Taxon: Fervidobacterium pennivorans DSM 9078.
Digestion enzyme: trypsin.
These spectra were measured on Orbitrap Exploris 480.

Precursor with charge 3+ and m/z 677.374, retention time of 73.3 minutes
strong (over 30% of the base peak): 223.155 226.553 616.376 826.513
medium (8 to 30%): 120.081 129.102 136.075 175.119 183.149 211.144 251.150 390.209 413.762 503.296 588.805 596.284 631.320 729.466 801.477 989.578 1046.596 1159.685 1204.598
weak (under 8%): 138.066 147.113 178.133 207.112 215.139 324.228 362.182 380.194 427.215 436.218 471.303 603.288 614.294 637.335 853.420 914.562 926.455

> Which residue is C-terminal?
It is arginine (R).

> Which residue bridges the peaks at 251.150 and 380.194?
Subtraction gives 129.044, which matches the residue mass of glutamate (E) (129.043).

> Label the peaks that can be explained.
175.119: y1+; 390.209: y4+; 503.296: y5+; 616.376: y6+; 729.466: y7+; 826.513: y8+; 413.762: y8++; 989.578: y9+; 1046.596: y10+; 1159.685: y11+; 251.150: b2+; 380.194: b3+; 614.294: b5+; 436.218: b7++; 1204.598: b10+; 362.182: b3-H2O+; 596.284: b5-H2O+; 853.420: b7-H2O+; 427.215: b7-H2O++; 223.155: a2+; 183.149: internal PI-CO; 211.144: internal PI; 324.228: internal PIL; 120.081: immonium F; 136.075: immonium Y

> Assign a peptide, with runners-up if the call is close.
HIESFKELGYPILIGASR
ID confidence: 0.99
Lower-ranked matches: -

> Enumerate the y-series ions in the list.
y1, y4, y5, y6, y7, y8, y9, y10 and y11.

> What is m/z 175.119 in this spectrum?
Ion y1+ is the peak at m/z 175.119: the last residue (R), charge 1+.

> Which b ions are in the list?
b2, b3, b5, b7 and b10.

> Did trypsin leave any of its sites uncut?
1; cleavage was missed after K6.